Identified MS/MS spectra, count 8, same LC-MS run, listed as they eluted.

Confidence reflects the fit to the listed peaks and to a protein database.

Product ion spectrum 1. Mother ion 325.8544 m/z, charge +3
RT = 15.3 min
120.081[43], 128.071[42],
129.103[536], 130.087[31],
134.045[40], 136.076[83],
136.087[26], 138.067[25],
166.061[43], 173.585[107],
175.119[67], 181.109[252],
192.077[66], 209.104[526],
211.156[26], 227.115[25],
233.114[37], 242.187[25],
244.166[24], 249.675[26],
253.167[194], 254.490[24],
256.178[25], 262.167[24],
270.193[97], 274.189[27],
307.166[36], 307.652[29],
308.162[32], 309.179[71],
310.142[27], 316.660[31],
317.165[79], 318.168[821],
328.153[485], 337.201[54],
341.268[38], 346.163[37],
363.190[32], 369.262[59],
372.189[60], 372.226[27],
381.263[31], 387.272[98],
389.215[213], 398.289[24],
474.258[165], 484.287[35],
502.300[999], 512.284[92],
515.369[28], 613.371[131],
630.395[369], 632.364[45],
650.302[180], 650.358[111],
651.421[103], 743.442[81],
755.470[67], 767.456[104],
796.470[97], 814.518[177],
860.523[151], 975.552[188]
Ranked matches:
* HAHKLRVD [99%]
Peak labels:
y1: 134.045
b3++: 173.585
a2: 181.109
b2: 209.104
y2: 233.114
internal KL: 242.187
internal RV: 256.178
internal LR: 270.193
a3: 318.168
b3-H2O: 328.153
internal AHK: 337.201
b3: 346.163
internal LRV: 369.262
y3-NH3: 372.189
b6++: 372.226
y3: 389.215
internal KLR: 398.289
b4: 474.258
y4-H2O: 484.287
y4: 502.300
y5-NH3: 613.371
y5: 630.395
b6: 743.442
y6: 767.456
p: 975.552

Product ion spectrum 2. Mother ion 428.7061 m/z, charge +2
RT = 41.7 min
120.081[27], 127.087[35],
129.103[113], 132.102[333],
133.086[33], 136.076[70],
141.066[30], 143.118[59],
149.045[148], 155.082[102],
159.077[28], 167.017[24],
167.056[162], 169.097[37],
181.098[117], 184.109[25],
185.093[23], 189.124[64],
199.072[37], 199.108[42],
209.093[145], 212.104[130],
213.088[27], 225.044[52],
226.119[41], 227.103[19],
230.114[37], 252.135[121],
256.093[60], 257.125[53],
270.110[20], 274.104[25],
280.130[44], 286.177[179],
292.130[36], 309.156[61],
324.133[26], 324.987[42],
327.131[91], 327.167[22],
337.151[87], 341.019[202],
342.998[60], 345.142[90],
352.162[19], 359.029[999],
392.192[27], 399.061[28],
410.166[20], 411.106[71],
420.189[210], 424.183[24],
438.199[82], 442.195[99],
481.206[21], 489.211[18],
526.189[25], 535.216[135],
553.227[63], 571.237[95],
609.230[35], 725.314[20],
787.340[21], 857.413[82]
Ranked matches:
* EPAGTDPGL [98%]
Peak labels:
y1: 132.102
y2: 189.124
a2: 199.108
b2-H2O: 209.093
internal AGT-H2O: 212.104
internal PAG: 226.119
b2: 227.103
internal AGT: 230.114
internal GTD-H2O: 256.093
internal DPG: 270.110
internal GTD: 274.104
b3-H2O: 280.130
y3: 286.177
internal PAGT: 327.167
b4-H2O: 337.151
internal AGTD: 345.142
b5-H2O: 438.199
internal PAGTD: 442.195
b6-H2O: 553.227
b6: 571.237
b8: 725.314

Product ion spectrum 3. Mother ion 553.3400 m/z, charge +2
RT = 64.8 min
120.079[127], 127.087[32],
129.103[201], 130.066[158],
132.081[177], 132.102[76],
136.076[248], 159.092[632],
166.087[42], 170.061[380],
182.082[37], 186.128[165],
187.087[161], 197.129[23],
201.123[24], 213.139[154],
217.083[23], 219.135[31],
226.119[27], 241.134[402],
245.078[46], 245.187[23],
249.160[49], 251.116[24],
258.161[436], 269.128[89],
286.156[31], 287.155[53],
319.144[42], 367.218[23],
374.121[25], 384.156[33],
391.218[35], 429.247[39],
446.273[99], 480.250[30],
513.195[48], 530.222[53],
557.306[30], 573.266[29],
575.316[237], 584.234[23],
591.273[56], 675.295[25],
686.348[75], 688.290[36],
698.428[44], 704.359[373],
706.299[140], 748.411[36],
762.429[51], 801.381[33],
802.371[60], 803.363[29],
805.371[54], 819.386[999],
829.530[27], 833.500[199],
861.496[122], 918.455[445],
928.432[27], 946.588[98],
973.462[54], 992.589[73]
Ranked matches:
* IYNRKSVLL [90%]
Peak labels:
y1: 132.102
imm(Y): 136.076
y2: 245.187
a2: 249.160
b6: 762.429
y7: 829.530
a7: 833.500
b7: 861.496
y8: 992.589

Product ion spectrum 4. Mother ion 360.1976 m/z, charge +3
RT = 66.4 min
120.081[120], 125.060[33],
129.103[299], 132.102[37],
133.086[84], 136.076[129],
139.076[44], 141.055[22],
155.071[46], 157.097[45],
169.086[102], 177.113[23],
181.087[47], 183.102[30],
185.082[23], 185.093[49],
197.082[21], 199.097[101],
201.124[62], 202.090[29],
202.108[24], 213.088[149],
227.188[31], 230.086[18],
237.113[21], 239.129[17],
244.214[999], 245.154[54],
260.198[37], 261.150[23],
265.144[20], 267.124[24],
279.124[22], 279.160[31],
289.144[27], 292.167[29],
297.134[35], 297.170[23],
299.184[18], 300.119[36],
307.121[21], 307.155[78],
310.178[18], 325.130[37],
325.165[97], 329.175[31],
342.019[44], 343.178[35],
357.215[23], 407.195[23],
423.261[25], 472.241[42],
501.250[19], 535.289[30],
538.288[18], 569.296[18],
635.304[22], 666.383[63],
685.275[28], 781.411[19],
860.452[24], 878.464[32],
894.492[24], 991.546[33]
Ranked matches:
* SPDIKDYKL [90%]
Peak labels:
y1: 132.102
imm(Y): 136.076
a2: 157.097
b2: 185.093
y2: 260.198
b3: 300.119
y3: 423.261
y4: 538.288
y5: 666.383
y7: 894.492
y8: 991.546

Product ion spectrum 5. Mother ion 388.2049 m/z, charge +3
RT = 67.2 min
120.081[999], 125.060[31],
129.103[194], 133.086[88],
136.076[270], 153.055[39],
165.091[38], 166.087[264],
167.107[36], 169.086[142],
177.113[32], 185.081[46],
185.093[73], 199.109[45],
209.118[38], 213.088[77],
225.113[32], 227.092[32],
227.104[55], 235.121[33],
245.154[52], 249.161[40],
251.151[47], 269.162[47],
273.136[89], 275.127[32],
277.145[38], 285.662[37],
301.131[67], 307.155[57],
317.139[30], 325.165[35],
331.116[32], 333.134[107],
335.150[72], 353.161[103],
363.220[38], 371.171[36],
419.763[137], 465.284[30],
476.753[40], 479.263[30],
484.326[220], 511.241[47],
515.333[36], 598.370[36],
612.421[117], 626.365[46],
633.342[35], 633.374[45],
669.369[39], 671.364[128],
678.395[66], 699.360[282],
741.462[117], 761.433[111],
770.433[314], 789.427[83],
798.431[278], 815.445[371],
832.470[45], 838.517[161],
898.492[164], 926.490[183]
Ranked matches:
* HYLREVQAF [99%]
Peak labels:
imm(F): 120.081
imm(Y): 136.076
y1: 166.087
a2: 273.136
b4++: 285.662
b2: 301.131
a5: 671.364
b5: 699.360
a6: 770.433
b6: 798.431
a7: 898.492
b7: 926.490

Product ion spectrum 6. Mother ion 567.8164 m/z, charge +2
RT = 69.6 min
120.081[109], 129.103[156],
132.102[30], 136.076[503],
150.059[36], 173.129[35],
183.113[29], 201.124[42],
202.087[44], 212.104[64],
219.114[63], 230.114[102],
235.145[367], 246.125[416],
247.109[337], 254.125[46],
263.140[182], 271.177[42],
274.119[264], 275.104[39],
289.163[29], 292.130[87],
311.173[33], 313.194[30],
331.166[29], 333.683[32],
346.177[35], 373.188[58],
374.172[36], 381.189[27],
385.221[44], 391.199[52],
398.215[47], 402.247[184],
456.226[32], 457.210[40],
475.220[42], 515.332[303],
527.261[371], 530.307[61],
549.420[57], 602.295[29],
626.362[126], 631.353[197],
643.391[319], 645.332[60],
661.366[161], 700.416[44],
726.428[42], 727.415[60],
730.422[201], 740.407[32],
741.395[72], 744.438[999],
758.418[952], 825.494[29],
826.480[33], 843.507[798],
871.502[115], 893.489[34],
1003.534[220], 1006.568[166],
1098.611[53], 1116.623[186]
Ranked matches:
* QYVTQINRL [99%]
Peak labels:
y1: 132.102
imm(Y): 136.076
internal VT-CO: 173.129
internal VT-H2O: 183.113
internal VT: 201.124
internal TQ-H2O: 212.104
internal TQ: 230.114
internal YV-CO: 235.145
internal YV: 263.140
y2-NH3: 271.177
b2-H2O: 274.119
b2-NH3: 275.104
b2: 292.130
b3-H2O: 373.188
b3-NH3: 374.172
y3-NH3: 385.221
b3: 391.199
y3: 402.247
b4-NH3: 475.220
y4: 515.332
b5-H2O: 602.295
y5-NH3: 626.362
y5: 643.391
y6-H2O: 726.428
y6-NH3: 727.415
y6: 744.438
y7-H2O: 825.494
y7-NH3: 826.480
y7: 843.507
b8: 1003.534
y8: 1006.568

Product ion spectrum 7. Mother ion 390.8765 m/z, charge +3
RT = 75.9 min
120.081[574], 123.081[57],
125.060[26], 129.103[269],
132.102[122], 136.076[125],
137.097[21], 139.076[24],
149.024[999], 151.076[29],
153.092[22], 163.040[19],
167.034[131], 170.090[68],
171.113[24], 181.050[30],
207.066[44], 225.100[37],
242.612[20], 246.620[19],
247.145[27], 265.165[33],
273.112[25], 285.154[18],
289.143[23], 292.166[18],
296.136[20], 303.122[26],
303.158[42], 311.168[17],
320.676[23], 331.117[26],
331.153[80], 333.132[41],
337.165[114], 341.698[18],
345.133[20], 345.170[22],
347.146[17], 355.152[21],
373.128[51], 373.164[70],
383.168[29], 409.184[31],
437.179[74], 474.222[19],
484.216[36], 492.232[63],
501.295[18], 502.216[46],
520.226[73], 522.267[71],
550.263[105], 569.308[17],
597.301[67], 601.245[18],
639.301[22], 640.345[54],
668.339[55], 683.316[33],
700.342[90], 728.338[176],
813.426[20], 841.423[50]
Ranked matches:
* KYPDSHLPTL [90%]
Peak labels:
y1: 132.102
imm(Y): 136.076
b2: 292.166
a6: 700.342
b6: 728.338
a7: 813.426
b7: 841.423

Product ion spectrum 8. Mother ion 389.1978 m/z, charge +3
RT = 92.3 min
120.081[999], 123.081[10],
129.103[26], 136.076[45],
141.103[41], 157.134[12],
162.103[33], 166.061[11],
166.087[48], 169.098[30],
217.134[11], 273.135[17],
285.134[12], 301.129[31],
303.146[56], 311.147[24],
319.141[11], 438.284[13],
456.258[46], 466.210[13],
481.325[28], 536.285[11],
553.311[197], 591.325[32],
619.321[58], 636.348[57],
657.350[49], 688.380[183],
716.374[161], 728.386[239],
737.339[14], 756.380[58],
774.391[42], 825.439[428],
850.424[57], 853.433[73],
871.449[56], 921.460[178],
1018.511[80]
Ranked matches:
* FPAIRDYHF [99%]
Peak labels:
imm(F): 120.081
imm(Y): 136.076
internal PA-CO: 141.103
y1: 166.087
internal PA: 169.098
a2: 217.134
internal YH-CO: 273.135
y2-H2O: 285.134
internal YH: 301.129
y2: 303.146
internal PAIR: 438.284
internal AIRD: 456.258
y3: 466.210
internal PAIRD: 553.311
internal PAIRDY: 716.374
y5: 737.339
y6: 850.424
y7: 921.460
y8: 1018.511

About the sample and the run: The sample originates from Homo sapiens. Proteogenomic study of the MHC class I immunopeptidome of primary non-small cell lung cancer tumors, using sample-specific RNA-seq databases to identify MHC I-associated peptides and classify them as mutated or unmutated tumor antigens. All runs are tumor samples from individual patients, some injected twice, with no treatment or control groups. Conditions of this sample: material: lung tumor tissue; clinical group: non-small cell lung carcinoma; extract: MHC class I immunoprecipitation (W6/32), eluted peptides. Protease: none. For these measurements the instrument was orbitrap.